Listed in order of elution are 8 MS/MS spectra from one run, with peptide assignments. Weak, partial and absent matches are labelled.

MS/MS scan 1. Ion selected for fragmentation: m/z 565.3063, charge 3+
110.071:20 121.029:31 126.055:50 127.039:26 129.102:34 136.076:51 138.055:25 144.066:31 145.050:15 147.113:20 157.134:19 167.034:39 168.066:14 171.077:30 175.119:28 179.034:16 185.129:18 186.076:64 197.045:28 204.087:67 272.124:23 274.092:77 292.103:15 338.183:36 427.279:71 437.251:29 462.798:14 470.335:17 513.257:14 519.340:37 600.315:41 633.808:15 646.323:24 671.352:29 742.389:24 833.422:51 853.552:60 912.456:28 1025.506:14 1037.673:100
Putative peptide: IAPS[+656.2276]KAPILK
Match confidence: 0.90
PTMs: O-linked sugar of composition HexNAc1Hex1NeuAc1 on S4
Elemental formula: C74H128N14O30
From protein: Kininogen-1 (Kng1, O08677)
Stretches of unproven order: P3-A6, P7-L9
What each peak is: 1037.673 (Y0), 274.092 (NeuAc-H2O oxonium), 427.279 (y8^2+), 204.087 (HexNAc oxonium), 186.076 (HexNAc-H2O oxonium), 853.552 (y8), 519.340 (Y0^2+), 129.102 (y1-18), 144.066 (HexNAc fragment oxonium), 138.055 (HexNAc fragment oxonium), 147.113 (y1), 157.134 (a2), 185.129 (b2), 470.335 (y4), 292.103 (NeuAc oxonium), 462.798 (y9^2+), 168.066 (HexNAc-2H2O oxonium)

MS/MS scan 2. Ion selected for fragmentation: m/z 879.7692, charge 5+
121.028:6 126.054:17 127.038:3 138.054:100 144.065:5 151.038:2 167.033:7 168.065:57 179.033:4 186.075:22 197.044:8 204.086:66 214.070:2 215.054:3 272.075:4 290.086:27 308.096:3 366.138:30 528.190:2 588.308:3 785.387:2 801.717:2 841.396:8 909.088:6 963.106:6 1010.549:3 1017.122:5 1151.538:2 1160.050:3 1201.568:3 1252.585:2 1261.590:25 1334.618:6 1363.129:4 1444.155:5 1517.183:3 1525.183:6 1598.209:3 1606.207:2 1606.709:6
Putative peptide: none found

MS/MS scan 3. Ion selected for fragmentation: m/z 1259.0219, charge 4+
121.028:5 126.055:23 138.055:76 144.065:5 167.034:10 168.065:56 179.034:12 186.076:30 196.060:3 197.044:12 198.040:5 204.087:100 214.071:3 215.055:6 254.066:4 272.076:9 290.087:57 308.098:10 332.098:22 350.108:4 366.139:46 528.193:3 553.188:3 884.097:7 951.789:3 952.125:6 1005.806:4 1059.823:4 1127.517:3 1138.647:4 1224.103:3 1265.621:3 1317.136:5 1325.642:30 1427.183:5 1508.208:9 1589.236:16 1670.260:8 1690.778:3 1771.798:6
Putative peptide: unassigned

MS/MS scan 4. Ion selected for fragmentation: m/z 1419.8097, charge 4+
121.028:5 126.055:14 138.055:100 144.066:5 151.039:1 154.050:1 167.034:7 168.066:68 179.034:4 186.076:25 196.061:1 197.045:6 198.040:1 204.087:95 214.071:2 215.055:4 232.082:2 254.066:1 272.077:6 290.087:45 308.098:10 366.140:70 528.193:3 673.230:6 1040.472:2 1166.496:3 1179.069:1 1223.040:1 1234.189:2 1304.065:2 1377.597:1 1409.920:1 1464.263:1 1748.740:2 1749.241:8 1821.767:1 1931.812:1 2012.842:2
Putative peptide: no reliable match

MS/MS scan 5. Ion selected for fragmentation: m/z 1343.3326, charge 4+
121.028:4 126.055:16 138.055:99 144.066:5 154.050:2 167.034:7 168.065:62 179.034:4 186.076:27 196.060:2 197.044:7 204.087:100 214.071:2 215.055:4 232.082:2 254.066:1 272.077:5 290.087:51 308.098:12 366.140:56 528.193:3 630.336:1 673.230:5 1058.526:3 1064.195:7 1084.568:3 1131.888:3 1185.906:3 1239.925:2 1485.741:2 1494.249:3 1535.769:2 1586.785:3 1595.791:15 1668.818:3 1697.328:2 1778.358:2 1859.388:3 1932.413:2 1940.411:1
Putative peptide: none found

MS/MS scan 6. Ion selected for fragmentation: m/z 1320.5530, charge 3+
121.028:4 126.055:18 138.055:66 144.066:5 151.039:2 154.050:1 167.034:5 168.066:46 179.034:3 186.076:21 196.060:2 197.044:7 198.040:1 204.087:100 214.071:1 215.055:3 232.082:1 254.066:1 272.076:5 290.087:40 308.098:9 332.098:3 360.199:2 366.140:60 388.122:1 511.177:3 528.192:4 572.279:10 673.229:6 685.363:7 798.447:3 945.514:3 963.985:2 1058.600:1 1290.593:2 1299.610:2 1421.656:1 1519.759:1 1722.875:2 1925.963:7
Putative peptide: YTGN[+2236.7623]ASALFILPDQGR
Match confidence: 0.90
PTMs: an N-glycan of composition HexNAc4Hex5NeuGc2 on N4
Elemental formula: C161H255N27O87
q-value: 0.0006
Stretches of unproven order: Y1-A7, P12-D13, Q14-R16
What each peak is: 204.087 (HexNAc oxonium), 138.055 (HexNAc fragment oxonium), 366.140 (HexHexNAc oxonium), 168.066 (HexNAc-2H2O oxonium), 290.087 (NeuGc-H2O oxonium), 186.076 (HexNAc-H2O oxonium), 572.279 (y5), 308.098 (NeuGc oxonium), 1925.963 (Y1), 685.363 (y6), 144.066 (HexNAc fragment oxonium), 528.192 (Hex2HexNAc oxonium), 945.514 (y8), 798.447 (y7), 360.199 (y3), 1722.875 (Y0), 1058.600 (y9)

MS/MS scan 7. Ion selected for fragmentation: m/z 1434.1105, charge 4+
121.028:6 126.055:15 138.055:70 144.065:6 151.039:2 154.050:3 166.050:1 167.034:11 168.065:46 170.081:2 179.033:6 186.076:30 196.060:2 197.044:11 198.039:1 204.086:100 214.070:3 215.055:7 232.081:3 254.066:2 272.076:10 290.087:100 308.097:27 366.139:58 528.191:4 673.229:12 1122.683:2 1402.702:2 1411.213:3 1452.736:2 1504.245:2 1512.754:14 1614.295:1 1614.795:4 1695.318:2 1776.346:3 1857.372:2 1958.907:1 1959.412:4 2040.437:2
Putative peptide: none found

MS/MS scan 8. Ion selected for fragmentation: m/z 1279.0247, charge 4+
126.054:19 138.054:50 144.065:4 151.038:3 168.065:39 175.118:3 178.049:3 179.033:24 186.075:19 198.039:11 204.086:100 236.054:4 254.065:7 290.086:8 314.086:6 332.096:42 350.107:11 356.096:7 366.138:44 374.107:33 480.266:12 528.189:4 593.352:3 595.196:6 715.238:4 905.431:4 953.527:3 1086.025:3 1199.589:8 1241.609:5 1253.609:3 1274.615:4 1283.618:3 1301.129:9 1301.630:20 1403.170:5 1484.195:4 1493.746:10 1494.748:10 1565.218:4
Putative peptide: NISEGFSGIPDNVDAAFALPAHR, glycosylated (about 2715 Da of glycan, composition uncertain)
Match confidence: 0.90
What each peak is: 204.086 (HexNAc oxonium), 138.054 (HexNAc fragment oxonium), 366.138 (HexHexNAc oxonium), 168.065 (HexNAc-2H2O oxonium), 1301.630 (Y1^2+ isotope), 186.075 (HexNAc-H2O oxonium), 480.266 (y4), 1494.748 (y14 isotope), 1493.746 (y14), 1301.129 (Y1^2+), 1199.589 (Y0^2+), 290.086 (NeuGc-H2O oxonium), 905.431 (b9), 528.189 (Hex2HexNAc oxonium), 144.065 (HexNAc fragment oxonium), 953.527 (y9), 175.118 (y1), 1086.025 (y21^2+), 593.352 (y5)

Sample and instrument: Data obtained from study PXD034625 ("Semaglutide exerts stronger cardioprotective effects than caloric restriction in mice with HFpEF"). This one is from Mus musculus. Proteins from plasma digested with trypsin, peptides fractionated offline (Dionex Ultimate 3000), separated by Easy-nLC 1200 and measured on Orbitrap Exploris 480 or Q Exactive HF; DDA library runs, DIA for samples. Sample details: material: blood plasma. The sample was digested using trypsin. The technique used to fragment the peptides was HCD.